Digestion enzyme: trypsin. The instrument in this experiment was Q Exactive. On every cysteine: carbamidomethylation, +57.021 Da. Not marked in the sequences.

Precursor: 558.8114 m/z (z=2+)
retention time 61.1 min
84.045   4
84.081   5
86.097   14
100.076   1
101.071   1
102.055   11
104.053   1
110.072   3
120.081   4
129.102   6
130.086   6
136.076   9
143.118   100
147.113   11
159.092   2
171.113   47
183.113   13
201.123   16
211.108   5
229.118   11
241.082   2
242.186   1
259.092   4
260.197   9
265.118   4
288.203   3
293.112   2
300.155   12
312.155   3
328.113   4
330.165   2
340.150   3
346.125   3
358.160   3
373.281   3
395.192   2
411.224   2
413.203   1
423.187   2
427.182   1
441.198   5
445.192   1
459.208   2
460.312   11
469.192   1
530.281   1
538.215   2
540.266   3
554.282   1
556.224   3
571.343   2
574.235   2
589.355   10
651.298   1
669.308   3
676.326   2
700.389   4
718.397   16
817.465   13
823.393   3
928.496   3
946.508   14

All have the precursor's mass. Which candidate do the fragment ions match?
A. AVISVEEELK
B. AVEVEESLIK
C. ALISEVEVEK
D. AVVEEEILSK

Option B: AVEVEESLIK. Matched b and y ions: 4 for A, 10 for B, 1 for C and 6 for D.

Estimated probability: 0.99
Peak annotations: 84.045 [imm E-H2O] | 84.081 [imm K-NH3] | 86.097 [imm L/I] | 102.055 [imm E] | 129.102 [y_1-H2O] | 130.086 [y_1-NH3] | 143.118 [a_2] | 147.113 [y_1] | 171.113 [b_2] | 183.113 [internal SL-H2O] | 201.123 [internal SL] | 211.108 [internal VE-H2O] | 229.118 [internal VE] | 241.082 [internal EE-H2O] | 242.186 [y_2-H2O] | 259.092 [internal EE] | 260.197 [y_2] | 300.155 [b_3] | 312.155 [internal ESL-H2O] | 328.113 [internal EES-H2O] | 330.165 [internal ESL] | 340.150 [internal EVE-H2O] | 346.125 [internal EES] | 358.160 [internal EVE] | 373.281 [y_3] | 445.192 [internal VEES] | 459.208 [internal EESL] | 460.312 [y_4] | 571.343 [y_5-H2O] | 589.355 [y_5] | 700.389 [y_6-H2O] | 718.397 [y_6] | 817.465 [y_7] | 928.496 [y_8-H2O] | 946.508 [y_8]